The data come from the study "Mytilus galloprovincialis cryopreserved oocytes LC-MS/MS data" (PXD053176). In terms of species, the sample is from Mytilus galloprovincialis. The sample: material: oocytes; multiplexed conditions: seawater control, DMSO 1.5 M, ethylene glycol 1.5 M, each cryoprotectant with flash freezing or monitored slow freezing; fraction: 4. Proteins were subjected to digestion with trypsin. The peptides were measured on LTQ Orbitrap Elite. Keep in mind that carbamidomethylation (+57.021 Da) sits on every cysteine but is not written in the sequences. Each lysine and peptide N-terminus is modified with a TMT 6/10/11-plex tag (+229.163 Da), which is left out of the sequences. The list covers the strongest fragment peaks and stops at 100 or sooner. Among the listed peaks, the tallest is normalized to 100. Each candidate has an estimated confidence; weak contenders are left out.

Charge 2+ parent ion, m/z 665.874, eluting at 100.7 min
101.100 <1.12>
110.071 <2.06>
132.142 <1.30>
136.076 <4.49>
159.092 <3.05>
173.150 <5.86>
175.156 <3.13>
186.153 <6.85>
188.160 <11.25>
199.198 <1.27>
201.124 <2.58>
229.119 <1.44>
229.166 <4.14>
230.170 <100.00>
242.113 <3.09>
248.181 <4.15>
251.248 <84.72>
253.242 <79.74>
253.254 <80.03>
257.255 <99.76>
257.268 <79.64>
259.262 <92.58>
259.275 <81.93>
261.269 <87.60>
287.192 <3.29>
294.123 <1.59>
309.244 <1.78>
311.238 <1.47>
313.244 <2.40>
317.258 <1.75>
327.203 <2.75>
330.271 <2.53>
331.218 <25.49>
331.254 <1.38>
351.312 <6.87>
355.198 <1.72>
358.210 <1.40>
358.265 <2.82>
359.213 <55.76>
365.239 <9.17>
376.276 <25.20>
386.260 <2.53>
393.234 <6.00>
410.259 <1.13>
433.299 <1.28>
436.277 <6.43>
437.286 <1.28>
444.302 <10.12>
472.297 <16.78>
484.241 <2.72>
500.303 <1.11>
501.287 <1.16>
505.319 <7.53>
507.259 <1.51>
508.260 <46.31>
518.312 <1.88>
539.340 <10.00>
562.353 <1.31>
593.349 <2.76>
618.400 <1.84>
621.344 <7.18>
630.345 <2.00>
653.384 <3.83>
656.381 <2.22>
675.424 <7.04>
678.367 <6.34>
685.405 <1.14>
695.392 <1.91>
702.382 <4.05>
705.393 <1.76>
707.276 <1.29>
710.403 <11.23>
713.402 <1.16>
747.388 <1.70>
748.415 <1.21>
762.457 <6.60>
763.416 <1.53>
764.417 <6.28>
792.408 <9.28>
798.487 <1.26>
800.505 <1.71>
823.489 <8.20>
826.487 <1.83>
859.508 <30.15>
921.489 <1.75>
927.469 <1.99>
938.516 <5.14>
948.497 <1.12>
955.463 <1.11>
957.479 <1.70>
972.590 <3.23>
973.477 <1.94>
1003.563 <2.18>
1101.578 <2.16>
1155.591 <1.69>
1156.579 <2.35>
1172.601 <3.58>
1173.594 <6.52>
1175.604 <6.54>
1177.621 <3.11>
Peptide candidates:
1. YDIGNYK	fairly high
Elemental formula: C56[13C]8H97N11[15N]2O17
Bonds covered: 6 of 6
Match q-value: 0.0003
Protein match: GPR158/179 extracellular domain-containing protein (MGAL_10B008143, A0A8B6F1F9)
Protein positions: 802-808
Species: Mytilus galloprovincialis
Neutral mass: 1329.733 Da
Labelled peaks: y1 +K (376.28), y2 +Y (539.34), y3 +N (653.38), y4 +G (710.40), y5 +I (823.49), y6 +D (938.52), b1 +Y (393.23), b2 +D (508.26), b3 +I (621.34), b4 +G (678.37), b5 +N (792.41), y1-H2O (358.27), y6-NH3 (921.49), a1 (365.24), a3 (593.35), a5 (764.42), immonium Y (136.08), whole tag (230.17)
Likely interfering peptide: EIPSGLEK, charge 2, m/z 665.90; its peaks: b2 (472.30), y2 (505.32), y3 (618.40), b4 (656.38), y4 (675.42), b5 (713.40), y5 (762.46), b6 (826.49), y6 (859.51), y7 (972.59)